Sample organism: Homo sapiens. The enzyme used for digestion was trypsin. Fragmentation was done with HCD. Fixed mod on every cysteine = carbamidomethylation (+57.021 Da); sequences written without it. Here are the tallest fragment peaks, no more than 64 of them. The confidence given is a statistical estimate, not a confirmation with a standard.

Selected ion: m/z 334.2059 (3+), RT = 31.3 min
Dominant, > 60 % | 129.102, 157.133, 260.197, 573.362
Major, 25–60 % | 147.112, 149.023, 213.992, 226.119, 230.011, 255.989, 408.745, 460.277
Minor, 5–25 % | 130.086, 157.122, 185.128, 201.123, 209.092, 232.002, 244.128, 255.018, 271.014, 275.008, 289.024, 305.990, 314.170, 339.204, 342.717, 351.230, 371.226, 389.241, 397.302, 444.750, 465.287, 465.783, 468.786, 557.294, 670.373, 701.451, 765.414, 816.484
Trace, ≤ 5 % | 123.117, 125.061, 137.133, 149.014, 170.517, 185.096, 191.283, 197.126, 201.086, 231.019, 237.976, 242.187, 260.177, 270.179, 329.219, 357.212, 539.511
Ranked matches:
  ALDKIAEIK [0.99]
Mods: none
Formula: C45H81N11O14
Intensity explained: 60%
Backbone bonds with an ion: 8 of 8
From protein: SAGA-associated factor 29 (SGF29, Q96ES7)
Protein positions: 80-88
Measured neutral mass: 999.596 Da
Order not shown by the fragments: none
Assigned peaks: y1 147.11, y2 260.20, y3 389.24, y4 460.28, y5 573.36, y6 701.45, y6++ 351.23, y7 816.48, y7++ 408.75, y8++ 465.29, b2 185.13, y1-H2O 129.10, y1-NH3 130.09, y2-H2O 242.19, y3-H2O 371.23, y6-NH3++ 342.72, a2 157.13, int(AE) 201.09, int(DK) 244.13, int(IAE) 314.17, int(LDK) 357.21